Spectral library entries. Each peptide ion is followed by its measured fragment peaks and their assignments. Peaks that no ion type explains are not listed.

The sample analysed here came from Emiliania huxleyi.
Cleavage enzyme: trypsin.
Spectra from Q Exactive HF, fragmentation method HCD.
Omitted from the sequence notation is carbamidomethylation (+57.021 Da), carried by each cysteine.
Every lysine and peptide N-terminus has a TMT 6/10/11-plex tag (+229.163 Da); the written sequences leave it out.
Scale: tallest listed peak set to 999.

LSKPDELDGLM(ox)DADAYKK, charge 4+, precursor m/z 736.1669
(230.171,999)(whole tag) (500.316,338)(b5^2) (484.321,317)(y4^2) (376.276,301)(y1) (577.353,158)(y6^2) (343.255,141)(b1)
(678.893,127)(b8^2) (315.260,101)(a1) (394.276,86)(b3^2) (720.417,72)(precursor-CH4SO^4 M+1) (720.166,63)(precursor-CH4SO^4) (564.838,61)(b6^2)
(136.076,59)(imm Y) (707.403,52)(b9^2) (430.287,41)(b2)
Match confidence: confident

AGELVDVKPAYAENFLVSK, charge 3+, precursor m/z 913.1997
(230.171,999)(whole tag) (487.272,284)(b3) (814.451,277)(b6) (463.308,263)(y2) (376.276,223)(y1) (635.893,210)(b8^2)
(600.356,161)(b4) (301.208,157)(b1) (562.376,135)(y3) (273.213,98)(a1) (459.277,88)(a3) (675.461,85)(y4)
(699.424,72)(b5) (169.097,65)(int(PA)) (358.229,61)(b2) (120.081,60)(imm F) (457.334,47)(int(VK)) (572.361,44)(a4)
(136.076,42)(imm Y) (719.939,42)(b10^2) (958.532,42)(b14^2) (1467.801,38)(y11) (936.573,36)(y6) (1032.064,34)(b15^2)
(671.431,33)(a5) (962.570,28)(y13^2) (141.102,28)(int(PA-CO)) (1065.616,27)(y7) (901.509,27)(b13^2) (801.470,25)(b11^2)
(822.529,25)(y5) (215.103,25)(int(VD)) (332.161,22)(int(PAY)) (375.203,20)(int(NFL))
Match confidence: confident

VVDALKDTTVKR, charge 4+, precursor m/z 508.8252
(230.170,999)(whole tag) (417.274,405)(y5^2) (175.119,302)(y1) (543.335,206)(b3) (600.374,135)(b7^2) (329.239,133)(b1)
(301.244,94)(a1) (614.372,93)(b4) (497.321,79)(y9^3) (428.308,59)(b2) (657.414,54)(int(DALK)) (158.093,41)(y1-NH3)
(515.351,38)(y2-NH3) (542.861,32)(b6^2) (408.269,21)(y5-H2O^2) (727.455,21)(b5) (586.375,19)(a4)
Match confidence: confident

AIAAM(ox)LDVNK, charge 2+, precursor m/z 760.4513
(230.170,999)(whole tag) (301.207,362)(b1) (376.276,344)(y1) (414.292,234)(b2) (273.212,186)(a1) (485.329,152)(b3)
(589.387,145)(y3) (386.297,138)(a2) (556.366,123)(b4) (728.450,95)(precursor-CH4SO^2) (867.516,73)(b7-CH4SO) (490.319,71)(y2)
(639.404,57)(b5-CH4SO) (1042.609,43)(y8-CH4SO) (971.573,39)(y7-CH4SO) (704.414,32)(y4) (817.498,31)(y5) (900.534,31)(y6-CH4SO)
(473.293,24)(y2-NH3) (457.334,21)(a3) (966.580,11)(b8-CH4SO) (1155.691,10)(y9-CH4SO)
Match confidence: confident